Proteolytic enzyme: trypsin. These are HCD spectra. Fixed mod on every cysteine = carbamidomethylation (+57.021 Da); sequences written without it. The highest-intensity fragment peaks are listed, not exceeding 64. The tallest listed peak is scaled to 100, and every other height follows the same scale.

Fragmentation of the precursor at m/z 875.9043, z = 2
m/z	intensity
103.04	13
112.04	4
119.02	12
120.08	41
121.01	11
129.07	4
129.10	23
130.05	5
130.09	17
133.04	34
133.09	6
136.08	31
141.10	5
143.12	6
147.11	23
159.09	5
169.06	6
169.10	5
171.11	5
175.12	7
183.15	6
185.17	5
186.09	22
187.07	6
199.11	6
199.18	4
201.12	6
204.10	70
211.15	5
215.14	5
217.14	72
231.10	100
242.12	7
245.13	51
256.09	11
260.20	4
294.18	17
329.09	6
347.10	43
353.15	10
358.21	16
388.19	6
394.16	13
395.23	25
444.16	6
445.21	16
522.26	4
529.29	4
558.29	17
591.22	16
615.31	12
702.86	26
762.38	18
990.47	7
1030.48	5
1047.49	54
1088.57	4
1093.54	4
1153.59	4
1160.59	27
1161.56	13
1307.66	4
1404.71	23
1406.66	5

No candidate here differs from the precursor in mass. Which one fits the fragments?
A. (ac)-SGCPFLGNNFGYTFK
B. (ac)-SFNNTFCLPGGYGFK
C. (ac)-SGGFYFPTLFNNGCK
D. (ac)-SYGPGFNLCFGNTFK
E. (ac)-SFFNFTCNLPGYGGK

Result: A, (ac)-SGCPFLGNNFGYTFK. b and y ions with a match: 17 for A, 3 for B, 3 for C, 4 for D and 2 for E.

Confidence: near certain, 99%
Assigned peaks: PF-CO internal at 217.14; y9 at 1047.49; PF internal at 245.13; b3 at 347.10; imm(F) at 120.08; imm(C(cam)) at 133.04; imm(Y) at 136.08; y10 at 1160.59; y12 2+ at 702.86; y3 at 395.23; y12 at 1404.71; y1 at 147.11; y1-H2O at 129.10; y6 at 762.38; y1-NH3 at 130.09; y2 at 294.18; y4 at 558.29; b5 at 591.22; PFL internal at 358.21; y5 at 615.31; y8 at 990.47; b2 at 187.07; b4 at 444.16; LG-CO internal at 143.12; b3-H2O at 329.09; b2-H2O at 169.06; b1 at 130.05; LG internal at 171.11; y9-NH3 at 1030.48; y11 at 1307.66